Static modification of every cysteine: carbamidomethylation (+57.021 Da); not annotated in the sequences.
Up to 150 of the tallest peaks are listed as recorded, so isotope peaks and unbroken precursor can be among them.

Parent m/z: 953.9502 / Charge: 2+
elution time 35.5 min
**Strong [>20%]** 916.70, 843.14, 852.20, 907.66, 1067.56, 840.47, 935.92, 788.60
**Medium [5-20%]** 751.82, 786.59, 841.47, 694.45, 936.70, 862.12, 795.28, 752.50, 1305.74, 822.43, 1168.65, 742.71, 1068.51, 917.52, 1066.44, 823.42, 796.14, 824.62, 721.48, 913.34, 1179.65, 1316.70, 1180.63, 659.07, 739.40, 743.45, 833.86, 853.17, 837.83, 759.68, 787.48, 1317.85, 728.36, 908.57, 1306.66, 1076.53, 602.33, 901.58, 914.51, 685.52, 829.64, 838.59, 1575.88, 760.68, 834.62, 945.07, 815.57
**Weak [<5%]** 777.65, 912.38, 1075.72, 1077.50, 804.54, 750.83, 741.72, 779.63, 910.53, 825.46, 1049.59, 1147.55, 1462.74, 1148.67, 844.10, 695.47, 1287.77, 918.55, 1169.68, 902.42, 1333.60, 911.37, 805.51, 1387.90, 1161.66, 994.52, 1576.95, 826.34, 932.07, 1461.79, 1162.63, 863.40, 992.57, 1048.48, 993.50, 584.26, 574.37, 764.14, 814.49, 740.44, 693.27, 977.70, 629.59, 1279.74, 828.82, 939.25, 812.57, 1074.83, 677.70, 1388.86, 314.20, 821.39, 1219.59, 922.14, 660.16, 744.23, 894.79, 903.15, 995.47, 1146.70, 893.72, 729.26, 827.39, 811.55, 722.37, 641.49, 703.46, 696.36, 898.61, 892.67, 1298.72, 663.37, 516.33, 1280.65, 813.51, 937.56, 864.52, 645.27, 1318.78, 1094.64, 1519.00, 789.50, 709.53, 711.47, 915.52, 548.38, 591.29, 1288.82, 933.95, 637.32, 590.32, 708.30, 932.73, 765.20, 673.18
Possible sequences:
#1 SPFGGGVHTPELHADSLEG | 99%
Molecular formula: C83H123N23O29 | Error: +0.1 ppm | Explained intensity: 48% | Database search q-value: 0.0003 | Protein match: Pyruvate dehydrogenase E1 component subunit beta (pdhB, P21882) | Neutral mass: 1905.886 Da | Order not shown by the fragments: S1-P2, G6-V7, A14-L17
Fragment assignments: 314.20 [b3-H2O], 574.37 [a7], 584.26 [b7-H2O], 591.29 [y6], 602.33 [b7], 659.07 [b13 2+], 721.48 [b8-H2O], 722.37 [b8-H2O 13C], 728.36 [y7], 729.26 [y7 13C], 739.40 [b8], 740.44 [b8 13C], 788.60 [y16 2+], 822.43 [b9-H2O], 840.47 [b9], 841.47 [y8], 843.14 [b17-H2O 2+], 852.20 [b17 2+], 862.12 [y17 2+], 907.66 [b18-H2O 2+], 916.70 [b18 2+], 937.56 [b10], 1048.48 [b11-H2O], 1049.59 [y10-H2O], 1066.44 [b11], 1067.56 [y10], 1068.51 [y10 13C], 1161.66 [b12-H2O], 1162.63 [b12-H2O 13C], 1168.65 [y11], 1169.68 [y11 13C], 1179.65 [b12], 1298.72 [b13-H2O], 1305.74 [y12], 1306.66 [y12 13C], 1316.70 [b13], 1317.85 [b13 13C], 1461.79 [y14], 1575.88 [y16], 1576.95 [y16 13C]

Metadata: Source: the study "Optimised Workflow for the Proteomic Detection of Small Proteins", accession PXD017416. Taxonomy: Bacillus subtilis subsp. subtilis str. 168. Recorded for this sample: strain: 168 trp+; material: cells (intracellular proteins); extract: Arg-C digest; method: LTQ Orbitrap Elite, CID. Precursors were fragmented using CID. MS2 resolution: low (0.5 m/z tolerance).